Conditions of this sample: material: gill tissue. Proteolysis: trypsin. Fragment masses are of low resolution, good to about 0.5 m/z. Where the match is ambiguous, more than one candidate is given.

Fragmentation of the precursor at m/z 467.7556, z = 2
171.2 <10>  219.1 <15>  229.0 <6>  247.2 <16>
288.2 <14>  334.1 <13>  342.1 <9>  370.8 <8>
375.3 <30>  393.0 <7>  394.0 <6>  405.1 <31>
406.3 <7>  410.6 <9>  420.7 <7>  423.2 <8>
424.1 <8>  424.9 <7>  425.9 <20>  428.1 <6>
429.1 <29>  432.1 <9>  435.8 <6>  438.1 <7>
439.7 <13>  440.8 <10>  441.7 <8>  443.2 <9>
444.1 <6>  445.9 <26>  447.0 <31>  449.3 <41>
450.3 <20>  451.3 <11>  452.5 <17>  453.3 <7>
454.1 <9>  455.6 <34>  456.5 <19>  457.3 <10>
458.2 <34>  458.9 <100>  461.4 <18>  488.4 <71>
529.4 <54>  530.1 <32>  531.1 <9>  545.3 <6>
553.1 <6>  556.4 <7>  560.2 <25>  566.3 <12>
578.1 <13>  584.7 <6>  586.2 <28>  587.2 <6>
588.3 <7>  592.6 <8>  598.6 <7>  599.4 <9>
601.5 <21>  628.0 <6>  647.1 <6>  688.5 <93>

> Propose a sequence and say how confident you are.
DMSILSLR
Reliability: near certain, 99%

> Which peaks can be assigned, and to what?
219.1 a2, 247.2 b2, 288.2 y2, 334.1 b3, 375.3 y3, 458.9 prec-H2O++, 488.4 y4, 601.5 y5, 688.5 y6

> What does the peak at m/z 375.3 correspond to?
You are looking at y3 at m/z 375.3, which corresponds to the last 3 residues (SLR), charge 1+.

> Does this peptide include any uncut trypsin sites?
Missed sites: 0.